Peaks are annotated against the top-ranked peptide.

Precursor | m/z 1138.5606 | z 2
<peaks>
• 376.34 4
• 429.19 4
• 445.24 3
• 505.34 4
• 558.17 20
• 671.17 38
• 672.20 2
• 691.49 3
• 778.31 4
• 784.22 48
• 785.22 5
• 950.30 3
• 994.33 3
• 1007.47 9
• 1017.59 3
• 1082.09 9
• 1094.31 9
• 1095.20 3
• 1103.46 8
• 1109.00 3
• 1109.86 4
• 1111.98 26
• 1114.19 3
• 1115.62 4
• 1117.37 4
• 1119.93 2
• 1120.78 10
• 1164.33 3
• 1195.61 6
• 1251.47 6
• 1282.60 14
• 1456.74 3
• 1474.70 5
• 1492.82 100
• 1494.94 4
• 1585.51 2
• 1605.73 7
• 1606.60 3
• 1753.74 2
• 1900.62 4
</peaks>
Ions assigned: y1+ +K(+229.16) (376.34); y2+ +E (505.34); y3+ +W (691.49); y4+ +S (778.31); y6+ +GD (950.30); y7+ +G (1007.47); y8+ +S (1094.31); y9+ +T (1195.61); y10+ +S (1282.60); y12+ +PL (1492.82); y13+ +L (1605.73); y17++ (1017.59); y18++ +E (1082.09); b4+ (429.19); b5+ +E (558.17); b6+ +L (671.17); b7+ +L (784.22); b9+ +PL (994.33); b16+ (1585.51); b18+ +WE (1900.62); y12-H2O+ (1474.70); b12-H2O+ (1251.47); b17-H2O+ (1753.74); b6+ iso1 (672.20); b7+ iso1 (785.22); y8+ iso1 (1095.20); y13+ iso1 (1606.60)
Sequence: (+42.01)-AEGEELLPLSTSGGDSWEK(+229.16) 0.99
Elemental formula: C96[13C]4H155N22[15N]O37
Theoretical neutral mass: 2275.1059 Da
Mass error: +0.3 ppm
Matched intensity: 81%
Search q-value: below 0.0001
Taxon: Mus musculus
Precursor neutral mass: 2275.107 Da
Order taken from the database: G3-E4, P8-L9, G14-D15

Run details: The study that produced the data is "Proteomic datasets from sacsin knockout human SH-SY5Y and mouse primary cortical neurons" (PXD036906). The sample analysed here came from Mus musculus. Enzymatic digestion was performed using trypsin. Ion dissociation was performed by CID. Fragment masses are of low resolution, good to about 0.5 m/z.